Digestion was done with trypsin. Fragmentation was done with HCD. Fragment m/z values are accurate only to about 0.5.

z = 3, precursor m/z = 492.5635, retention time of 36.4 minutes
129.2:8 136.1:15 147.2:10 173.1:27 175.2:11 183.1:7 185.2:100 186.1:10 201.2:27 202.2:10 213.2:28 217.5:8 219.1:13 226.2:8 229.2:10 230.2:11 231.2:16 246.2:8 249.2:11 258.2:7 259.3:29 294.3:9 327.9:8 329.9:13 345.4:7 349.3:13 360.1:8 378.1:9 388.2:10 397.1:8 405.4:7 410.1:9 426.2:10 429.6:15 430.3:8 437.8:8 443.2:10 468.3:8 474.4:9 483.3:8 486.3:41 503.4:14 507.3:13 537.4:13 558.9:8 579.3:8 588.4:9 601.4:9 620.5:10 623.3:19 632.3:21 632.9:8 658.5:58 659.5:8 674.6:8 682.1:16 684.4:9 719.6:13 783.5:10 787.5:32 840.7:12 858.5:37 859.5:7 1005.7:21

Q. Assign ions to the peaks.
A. 175.2 -> y1; 185.2 -> a2; 213.2 -> b2; 329.9 -> y6 2+; 345.4 -> b6 2+; 349.3 -> y3; 410.1 -> b7 2+; 468.3 -> y4-H2O; 486.3 -> y4; 503.4 -> y9 2+; 558.9 -> y10-H2O 2+; 601.4 -> y5; 632.3 -> y11 2+; 658.5 -> y6; 659.5 -> y6 13C; 682.1 -> y12 2+; 787.5 -> y7; 858.5 -> y8; 859.5 -> y8 13C; 1005.7 -> y9

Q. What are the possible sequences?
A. IVEEFAEGDHSSR
Confidence: near certain, 99%